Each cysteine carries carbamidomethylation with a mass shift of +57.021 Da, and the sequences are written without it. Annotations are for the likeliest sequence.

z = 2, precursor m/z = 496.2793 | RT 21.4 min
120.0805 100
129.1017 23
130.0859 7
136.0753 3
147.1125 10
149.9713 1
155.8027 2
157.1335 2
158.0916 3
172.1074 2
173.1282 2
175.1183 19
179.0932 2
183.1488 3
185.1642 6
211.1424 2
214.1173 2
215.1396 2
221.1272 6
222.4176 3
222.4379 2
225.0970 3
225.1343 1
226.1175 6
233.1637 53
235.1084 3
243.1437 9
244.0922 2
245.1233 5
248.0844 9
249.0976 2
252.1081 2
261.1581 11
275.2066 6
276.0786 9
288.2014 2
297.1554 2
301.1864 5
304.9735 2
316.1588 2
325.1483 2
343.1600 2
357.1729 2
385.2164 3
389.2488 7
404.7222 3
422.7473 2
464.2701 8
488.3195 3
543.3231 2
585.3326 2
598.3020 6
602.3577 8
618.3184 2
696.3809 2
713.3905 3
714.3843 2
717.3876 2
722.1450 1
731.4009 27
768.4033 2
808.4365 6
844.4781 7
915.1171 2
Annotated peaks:
147.1125,y1
275.2066,y2
389.2488,y3
488.3195,y4
602.3577,y5
731.4009,y6
844.4781,y7
422.7473,y7++
261.1581,b2
129.1017,y1-H2O
130.0859,y1-NH3
585.3326,y5-NH3
713.3905,y6-H2O
714.3843,y6-NH3
233.1637,a2
214.1173,int. NV
243.1437,int. NK
244.0922,int. EN
325.1483,int. ENV-H2O
343.1600,int. ENV
357.1729,int. LEN
120.0805,imm(F)
Candidate: FLENVNKK 99%
Chemical formula: C45H74N12O13
Calculated monoisotopic mass: 990.5498 Da
Precursor mass error: -5.8 ppm
Cleavages seen: 7 of 7
From protein: Proline-rich protein 12 (Prr12, E9PYL2)
Organism: Mus musculus
Measured neutral mass: 990.544 Da

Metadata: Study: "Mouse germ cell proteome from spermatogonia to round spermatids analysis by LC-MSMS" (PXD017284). Taxon: Mus musculus. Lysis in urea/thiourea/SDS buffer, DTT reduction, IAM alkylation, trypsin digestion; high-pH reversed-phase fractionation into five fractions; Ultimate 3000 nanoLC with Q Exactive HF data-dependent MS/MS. Protease for the digest: trypsin. Note that the data were acquired on Q Exactive HF with HCD fragmentation.